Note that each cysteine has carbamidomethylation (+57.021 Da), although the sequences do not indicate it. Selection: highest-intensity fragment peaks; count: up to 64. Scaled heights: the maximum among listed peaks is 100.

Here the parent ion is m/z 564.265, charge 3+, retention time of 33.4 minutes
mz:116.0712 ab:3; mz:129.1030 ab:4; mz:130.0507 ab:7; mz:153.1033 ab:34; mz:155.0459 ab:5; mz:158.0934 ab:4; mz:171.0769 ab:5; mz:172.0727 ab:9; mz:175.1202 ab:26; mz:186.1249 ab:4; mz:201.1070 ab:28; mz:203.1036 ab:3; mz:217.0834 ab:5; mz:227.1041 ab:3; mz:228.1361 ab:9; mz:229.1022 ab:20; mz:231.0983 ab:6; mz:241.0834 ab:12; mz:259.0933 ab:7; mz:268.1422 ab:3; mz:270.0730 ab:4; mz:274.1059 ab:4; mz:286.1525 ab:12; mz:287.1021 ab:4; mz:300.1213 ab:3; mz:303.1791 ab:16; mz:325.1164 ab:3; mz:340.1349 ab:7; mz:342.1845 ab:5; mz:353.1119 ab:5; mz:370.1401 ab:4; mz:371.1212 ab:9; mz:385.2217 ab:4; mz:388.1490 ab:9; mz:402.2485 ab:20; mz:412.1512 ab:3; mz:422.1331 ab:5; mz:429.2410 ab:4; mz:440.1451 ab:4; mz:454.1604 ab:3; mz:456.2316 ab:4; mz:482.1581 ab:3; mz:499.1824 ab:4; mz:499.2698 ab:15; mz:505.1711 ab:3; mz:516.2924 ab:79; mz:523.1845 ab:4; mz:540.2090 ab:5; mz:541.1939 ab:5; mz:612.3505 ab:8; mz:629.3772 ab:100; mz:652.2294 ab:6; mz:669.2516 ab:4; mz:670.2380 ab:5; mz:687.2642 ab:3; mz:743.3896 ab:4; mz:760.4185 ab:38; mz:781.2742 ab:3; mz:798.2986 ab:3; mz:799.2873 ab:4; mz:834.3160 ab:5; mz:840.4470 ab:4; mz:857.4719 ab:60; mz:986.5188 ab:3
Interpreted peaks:
175.1202 → y1
303.1791 → y2
402.2485 → y3
516.2924 → y4
629.3772 → y5
760.4185 → y6
857.4719 → y7
429.2410 → y7++
986.5188 → y8
172.0727 → b2
287.1021 → b3
388.1490 → b4
834.3160 → b8
158.0934 → y1-NH3
286.1525 → y2-NH3
385.2217 → y3-NH3
499.2698 → y4-NH3
612.3505 → y5-NH3
743.3896 → y6-NH3
840.4470 → y7-NH3
155.0459 → b2-NH3
270.0730 → b3-NH3
370.1401 → b4-H2O
371.1212 → b4-NH3
687.2642 → b7-H2O
201.1070 → internal PM-CO
203.1036 → internal TE-CO
217.0834 → internal DT
227.1041 → internal EP
228.1361 → internal LN
229.1022 → internal PM
231.0983 → internal TE
241.0834 → internal EE-H2O
259.0933 → internal EE
274.1059 → internal GDT
342.1845 → internal PML
456.2316 → internal PMLN
Match: NGDTSTEEPMLNVQR
Assignment confidence: 0.99
Modifications: none; Theoretical neutral mass: 1689.7628 Da; Species: Homo sapiens; Stretches of unproven order: N1-G2, S5-E7

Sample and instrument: The specimen is from Homo sapiens. Enzyme: trypsin. Dissociation method: HCD.